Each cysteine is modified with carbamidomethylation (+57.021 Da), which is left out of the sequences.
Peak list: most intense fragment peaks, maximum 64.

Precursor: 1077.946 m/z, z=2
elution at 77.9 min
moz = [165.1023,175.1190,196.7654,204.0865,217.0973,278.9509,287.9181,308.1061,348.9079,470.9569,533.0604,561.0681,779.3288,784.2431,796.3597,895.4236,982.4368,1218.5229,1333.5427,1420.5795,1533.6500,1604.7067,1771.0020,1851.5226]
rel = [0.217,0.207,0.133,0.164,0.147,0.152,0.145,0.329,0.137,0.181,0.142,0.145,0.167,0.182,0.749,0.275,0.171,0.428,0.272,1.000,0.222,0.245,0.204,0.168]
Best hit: FCENALSDCYVGNGETYR
Estimated confidence: firm
Calculated mass: 2153.8783 Da
Backbone bonds with an ion: 9 of 17
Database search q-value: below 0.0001
Neutral mass: 2153.877 Da
Fragment assignments:
m/z 175.1190: y1
m/z 308.1061: b2
m/z 779.3288: y7-17
m/z 796.3597: y7
m/z 895.4236: y8
m/z 1218.5229: y10
m/z 1333.5427: y11
m/z 1420.5795: y12
m/z 1533.6500: y13
m/z 1604.7067: y14

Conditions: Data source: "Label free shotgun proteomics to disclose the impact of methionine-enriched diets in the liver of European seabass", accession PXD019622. Sample species: Dicentrarchus labrax. Experimental condition: material: liver; time: 85 days of feeding. The peptides come from proteins digested with trypsin. Instrument: Q Exactive.